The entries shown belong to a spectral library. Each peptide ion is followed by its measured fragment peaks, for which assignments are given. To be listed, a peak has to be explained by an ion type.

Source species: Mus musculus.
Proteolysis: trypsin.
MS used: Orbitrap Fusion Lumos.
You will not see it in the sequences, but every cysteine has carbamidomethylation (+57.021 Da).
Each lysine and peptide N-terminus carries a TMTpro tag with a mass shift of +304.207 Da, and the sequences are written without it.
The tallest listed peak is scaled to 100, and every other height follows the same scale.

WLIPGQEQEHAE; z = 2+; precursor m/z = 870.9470
110.071;57% <imm H>|155.081;5% <int(PG)>|181.108;7% <int(HA-CO)>|186.087;4% <int(GQ)>
209.103;20% <int(HA)>|240.097;7% <int(QE-H2O)>|249.098;8% <int(EH-H2O)>|258.108;8% <int(QE)>
267.108;9% <int(EH)>|283.140;25% <int(PGQ)>|305.214;26% <cleaved tag>|338.146;7% <y3-H2O>
356.156;21% <y3>|412.182;20% <int(PGQE)>|463.298;22% <a1>|485.198;5% <y4>
491.293;71% <b1>|540.241;12% <int(PGQEQ)>|576.382;11% <a2>|604.377;100% <b2>
669.283;15% <int(PGQEQE)>|689.466;11% <a3>|717.461;94% <b3>|1024.431;26% <y9>
1128.636;5% <b7>
Reliability: 99%

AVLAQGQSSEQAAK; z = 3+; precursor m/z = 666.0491
186.087;13% <int(QG)>|200.102;11% <int(AQ)>|257.124;5% <int(AQG)>|305.214;62% <cleaved tag>
376.251;43% <b1>|451.319;100% <y1>|475.320;82% <b2>|522.357;63% <y2>
588.403;94% <b3>|593.394;31% <y3>|659.441;68% <b4>|704.426;8% <y4-NH3>
721.451;7% <y4>|759.504;7% <a5>|787.498;37% <b5>|844.520;14% <b6>
919.520;6% <y6-H2O>|972.582;8% <b7>
Reliability: 99%